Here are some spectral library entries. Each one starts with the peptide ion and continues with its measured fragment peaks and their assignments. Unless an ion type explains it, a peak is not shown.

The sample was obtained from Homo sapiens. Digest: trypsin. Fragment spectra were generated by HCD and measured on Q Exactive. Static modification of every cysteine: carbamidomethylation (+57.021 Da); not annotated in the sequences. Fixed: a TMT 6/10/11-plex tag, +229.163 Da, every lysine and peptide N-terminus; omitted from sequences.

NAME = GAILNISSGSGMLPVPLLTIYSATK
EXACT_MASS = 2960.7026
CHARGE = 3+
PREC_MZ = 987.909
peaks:
1. 169.134: 19% int. PV-CO
2. 183.150: 38% int. LP-CO
3. 197.129: 18% int. PV
4. 211.145: 43% int. LP
5. 215.140: 5% int. LT
6. 228.135: 4% int. LN
7. 230.171: 27% cleaved tag
8. 294.182: 10% int. PVP
9. 310.213: 11% int. LPV
10. 324.229: 22% int. PLL
11. 330.235: 3% a2
12. 358.228: 20% b2
13. 376.276: 35% y1
14. 407.266: 43% int. LPVP
15. 425.276: 11% int. PLLT
16. 443.319: 5% a3
17. 471.314: 46% b3
18. 477.325: 41% y2
19. 520.350: 13% int. PVPLL
20. 548.362: 41% y3
21. 584.397: 37% b4
22. 617.385: 4% y4-H2O
23. 635.393: 50% y4
24. 698.441: 100% b5
25. 780.448: 4% y5-H2O
26. 783.530: 13% a6
27. 798.457: 79% y5
28. 811.525: 52% b6
29. 880.548: 5% b7-H2O
30. 898.561: 25% b7
31. 911.540: 18% y6
32. 1012.589: 24% y7
33. 1042.609: 4% b9
34. 1125.668: 5% y8
35. 1129.644: 12% b10
36. 1158.664: 4% a11
37. 1186.667: 29% b11
38. 1289.711: 10% a12
39. 1317.695: 32% b12
40. 1335.808: 35% y10
41. 1430.792: 20% b13
42. 1531.927: 27% y12
43. 1626.905: 11% b15
Match probability: 99%

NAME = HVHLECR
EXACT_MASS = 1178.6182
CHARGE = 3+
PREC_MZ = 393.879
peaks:
1. 158.092: 16% y1-NH3
2. 175.119: 53% y1
3. 230.170: 100% cleaved tag
4. 318.124: 12% y2-NH3
5. 335.150: 31% y2
6. 339.234: 17% a1
7. 357.671: 8% y5²⁺
8. 367.229: 88% b1
9. 438.304: 5% a2
10. 464.192: 14% y3
11. 466.297: 35% b2
12. 577.276: 35% y4
Match probability: 99%

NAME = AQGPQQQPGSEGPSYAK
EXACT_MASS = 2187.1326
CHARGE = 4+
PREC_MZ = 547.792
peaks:
1. 136.076: 44% Imm-Y
2. 230.170: 100% cleaved tag
3. 242.113: 8% int. PGS
4. 273.212: 6% a1
5. 301.208: 13% b1
6. 371.158: 6% int. PGSE
7. 376.276: 91% y1
8. 429.266: 23% b2
9. 447.313: 73% y2
10. 469.262: 5% b3-NH3
11. 486.287: 58% b3
12. 610.375: 20% y3
13. 683.402: 5% a5
14. 697.410: 8% y4
15. 711.402: 31% b5
16. 794.461: 8% y5
17. 839.459: 13% b6
18. 851.481: 5% y6
19. 967.511: 15% b7
Match probability: 99%

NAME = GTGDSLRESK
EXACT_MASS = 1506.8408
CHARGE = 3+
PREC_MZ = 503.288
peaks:
1. 230.170: 85% cleaved tag
2. 376.276: 36% y1
3. 431.271: 4% y5²⁺
4. 445.262: 4% b3
5. 458.758: 16% b7²⁺
6. 463.309: 42% y2
7. 474.787: 94% y6²⁺
8. 497.285: 5% prec-H2O³⁺
9. 532.292: 17% a4
10. 560.288: 100% b4
11. 574.343: 5% y3-H2O
12. 592.351: 37% y3
13. 619.324: 42% a5
14. 647.320: 44% b5
15. 731.429: 19% y4-NH3
Match probability: 99%

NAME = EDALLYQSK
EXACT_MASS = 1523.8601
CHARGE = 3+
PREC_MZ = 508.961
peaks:
1. 136.076: 85% Imm-Y
2. 230.170: 31% cleaved tag
3. 232.158: 1% y2²⁺
4. 287.181: 11% y3-H2O²⁺
5. 292.129: 3% int. YQ
6. 331.217: 4% a1
7. 359.213: 6% b1
8. 376.276: 40% y1
9. 445.297: 4% y2-H2O
10. 463.308: 75% y2
11. 474.240: 57% b2
12. 517.282: 10% a3
13. 545.277: 86% b3
14. 573.356: 8% y3-H2O
15. 574.340: 22% y3-NH3
16. 591.367: 31% y3
17. 630.366: 25% a4
18. 658.361: 100% b4
19. 743.451: 9% a5
20. 754.430: 13% y4
21. 771.445: 42% b5
22. 934.509: 1% b6
Match probability: 99%